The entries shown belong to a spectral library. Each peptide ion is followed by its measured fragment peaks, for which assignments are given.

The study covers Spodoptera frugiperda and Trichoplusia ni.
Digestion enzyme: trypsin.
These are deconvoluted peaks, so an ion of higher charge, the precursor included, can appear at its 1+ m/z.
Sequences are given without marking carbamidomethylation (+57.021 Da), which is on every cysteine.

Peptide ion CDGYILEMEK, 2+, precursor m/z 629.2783
110.071 ... 43
120.081 ... 100
129.102 ... 59 = y1-H2O
130.086 ... 26 = y1-NH3
133.043 ... 48 = a1
136.076 ... 89 = Imm-Y
147.113 ... 45 = y1
175.119 ... 67
183.149 ... 28
185.055 ... 27
185.165 ... 16
199.180 ... 49
207.112 ... 21
219.149 ... 24
227.175 ... 16
230.059 ... 33
258.145 ... 25 = y2-H2O
276.064 ... 40 = b2
276.153 ... 25 = y2
288.203 ... 19
333.086 ... 56 = b3
407.195 ... 34 = y3
468.154 ... 17
536.236 ... 38 = y4
606.261 ... 16
621.273 ... 17
649.322 ... 43 = y5
693.293 ... 36
695.307 ... 27
762.408 ... 32 = y6
768.341 ... 50
792.361 ... 26
794.376 ... 23
836.403 ... 23
865.395 ... 32
907.465 ... 26 = y7-H2O
950.484 ... 38
978.478 ... 30
982.489 ... 23 = y8
1031.572 ... 19
Match probability: 0.99

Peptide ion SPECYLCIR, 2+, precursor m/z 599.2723
120.081 ... 14
129.066 ... 9
129.102 ... 9
133.043 ... 12 = Imm-C(cam)
136.076 ... 23 = Imm-Y
145.097 ... 7
147.113 ... 7
157.097 ... 69 = a2
159.093 ... 7
159.113 ... 51
173.128 ... 6
175.119 ... 39 = y1
185.092 ... 48 = b2
187.108 ... 18
199.108 ... 29 = internal-PE-CO
201.123 ... 7
227.103 ... 26 = internal-PE
246.127 ... 6 = internal-LC-CO
261.156 ... 9
272.068 ... 6
274.122 ... 8 = internal-LC
288.203 ... 10 = y2
296.129 ... 15
304.162 ... 5
314.134 ... 16 = b3
324.101 ... 6 = internal-CY
387.133 ... 11 = internal-PEC
431.208 ... 11 = y3-NH3
435.135 ... 8
437.185 ... 10 = internal-CYL
447.235 ... 7
448.234 ... 36 = y3
561.318 ... 39 = y4
724.381 ... 59 = y5
884.411 ... 100 = y6
899.387 ... 10
995.440 ... 17 = y7-H2O
1013.453 ... 82 = y7
1110.505 ... 21 = y8
1198.657 ... 10
Match probability: 0.99

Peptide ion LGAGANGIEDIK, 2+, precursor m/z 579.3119
110.072 ... 14
120.081 ... 17
129.066 ... 20 = internal-GA
129.102 ... 37 = y1-H2O
130.086 ... 24 = y1-NH3
136.076 ... 38
143.118 ... 23 = a2
147.113 ... 51 = y1
155.082 ... 11
171.113 ... 100 = b2
175.119 ... 16
184.108 ... 10
186.087 ... 21 = internal-AN
197.128 ... 20
212.103 ... 10
229.131 ... 14
242.150 ... 12 = b3
246.156 ... 10
250.119 ... 16
257.124 ... 15 = internal-GAGA
260.197 ... 57 = y2
285.156 ... 13 = internal-NGI
336.119 ... 8
375.224 ... 17 = y3
415.183 ... 11 = internal-GIED
467.225 ... 9 = b6-NH3
486.258 ... 9 = y4-H2O
504.267 ... 32 = y4
515.257 ... 18
529.224 ... 10
617.354 ... 8 = y5
674.371 ... 33 = y6
709.323 ... 9
767.341 ... 10
771.387 ... 10 = y7-NH3
788.414 ... 37 = y7
859.452 ... 12 = y8
916.473 ... 34 = y9
987.512 ... 12 = y10
1044.532 ... 31 = y11
Match probability: 0.99